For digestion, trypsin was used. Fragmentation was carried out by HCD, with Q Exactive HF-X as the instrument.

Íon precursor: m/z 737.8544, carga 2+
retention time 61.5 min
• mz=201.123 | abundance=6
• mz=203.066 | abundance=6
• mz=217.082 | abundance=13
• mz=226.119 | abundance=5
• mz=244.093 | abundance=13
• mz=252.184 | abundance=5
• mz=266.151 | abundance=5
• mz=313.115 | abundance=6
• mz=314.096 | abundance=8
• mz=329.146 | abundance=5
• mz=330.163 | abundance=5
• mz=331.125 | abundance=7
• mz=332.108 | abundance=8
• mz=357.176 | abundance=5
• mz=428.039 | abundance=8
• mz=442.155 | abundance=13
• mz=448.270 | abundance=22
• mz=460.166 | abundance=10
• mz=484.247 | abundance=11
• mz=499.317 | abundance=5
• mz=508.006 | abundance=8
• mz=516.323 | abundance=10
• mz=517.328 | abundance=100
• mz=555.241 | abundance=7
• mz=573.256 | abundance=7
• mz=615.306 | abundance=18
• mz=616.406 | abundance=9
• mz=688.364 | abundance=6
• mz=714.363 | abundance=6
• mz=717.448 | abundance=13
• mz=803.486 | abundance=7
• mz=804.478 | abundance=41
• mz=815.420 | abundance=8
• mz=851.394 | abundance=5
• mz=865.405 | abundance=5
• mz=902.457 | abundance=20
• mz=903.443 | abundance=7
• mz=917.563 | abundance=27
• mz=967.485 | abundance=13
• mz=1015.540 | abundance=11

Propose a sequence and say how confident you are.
{"GADSELSTVPS(+79.97)VTK(+4.03)": 0.85, "GADSELSTVPSVT(+79.97)K(+4.03)": 0.10}
The fragments leave the site open.

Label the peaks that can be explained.
internal LS 201.123, internal DS 203.066, internal SE 217.082, b3 244.093, y2 252.184, b4-18 313.115, internal DSE-18 314.096, internal SEL 330.163, b4 331.125, internal DSE 332.108, b5-18 442.155, b5 460.166, y5-98 517.328, b6-18 555.241, b6 573.256, y5 615.306, y6-98 616.406, y6 714.363, y7-98 717.448, y8-98 804.478, y7 815.420, y8 902.457, y9-98 917.563, y9 1015.540

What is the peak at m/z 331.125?
At m/z 331.125: b4, corresponding to the first 4 residues (GADS), charge 1+.

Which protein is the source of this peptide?
28S rRNA (cytosine(4447)-C(5))-methyltransferase (NOP2, P46087), residues 656 to 669.

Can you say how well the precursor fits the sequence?
Theoretical m/z 737.8524; mass error +2.8 ppm.

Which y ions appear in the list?
y2, y5, y6, y7, y8 and y9.